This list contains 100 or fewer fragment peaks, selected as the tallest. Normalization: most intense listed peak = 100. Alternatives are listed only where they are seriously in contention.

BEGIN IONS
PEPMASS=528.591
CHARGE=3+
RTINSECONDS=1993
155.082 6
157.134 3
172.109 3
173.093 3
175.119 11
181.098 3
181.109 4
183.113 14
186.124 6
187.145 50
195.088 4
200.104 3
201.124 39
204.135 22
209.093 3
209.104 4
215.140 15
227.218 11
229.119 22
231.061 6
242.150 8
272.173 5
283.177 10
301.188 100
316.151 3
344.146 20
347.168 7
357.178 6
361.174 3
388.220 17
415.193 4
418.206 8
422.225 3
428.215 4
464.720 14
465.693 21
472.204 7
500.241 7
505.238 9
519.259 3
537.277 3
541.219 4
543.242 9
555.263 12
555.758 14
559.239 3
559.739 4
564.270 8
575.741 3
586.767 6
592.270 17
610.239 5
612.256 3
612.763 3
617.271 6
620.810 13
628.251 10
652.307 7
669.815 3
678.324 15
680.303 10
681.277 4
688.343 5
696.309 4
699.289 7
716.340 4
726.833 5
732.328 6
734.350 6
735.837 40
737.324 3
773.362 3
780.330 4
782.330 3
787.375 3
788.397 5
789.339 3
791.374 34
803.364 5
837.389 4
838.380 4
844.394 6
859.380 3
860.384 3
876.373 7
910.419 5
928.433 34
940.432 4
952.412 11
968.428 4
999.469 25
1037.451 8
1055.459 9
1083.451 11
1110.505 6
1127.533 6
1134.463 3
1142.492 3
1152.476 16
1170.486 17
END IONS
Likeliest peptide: IDDIQAHGTNMSPGK (confident)
Calculated mass: 1582.7410 Da
Intensity explained: 56%
Bond coverage: 12 of 14
Organism: Danio rerio
Neutral mass: 1582.751 Da
Peak assignments: 301.19 y3, 735.84 y14++, 201.12 a2, 928.43 y9, 791.37 y8, 999.47 y10, 229.12 b2, 204.14 y2, 344.15 b3, 388.22 y4, 678.32 y13++, 464.72 y9++, 555.76 y11-NH3++, 620.81 y12++, 555.26 y11-H2O++, 283.18 y3-H2O, 242.15 int. IQ, 564.27 y11++, 472.20 int. DDIQ, 500.24 y10++, 357.18 int. DIQ, 231.06 int. DD, 734.35 y7, 1127.53 y11, 186.12 y2-H2O, 1110.51 y11-NH3, 155.08 int. PG, 726.83 y14-H2O++, 910.42 y9-H2O, 716.34 y7-H2O, 209.10 int. AH, 428.22 int. DIQA, 195.09 int. HG, 181.11 int. AH-CO, 669.82 y13-NH3++, 172.11 int. QA-CO, 200.10 int. QA, 519.26 y5, 316.15 a3, 773.36 y8-H2O

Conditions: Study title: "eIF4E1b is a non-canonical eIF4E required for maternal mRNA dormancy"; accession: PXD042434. Sample from Danio rerio. Digest: trypsin. Fragmentation mode: HCD.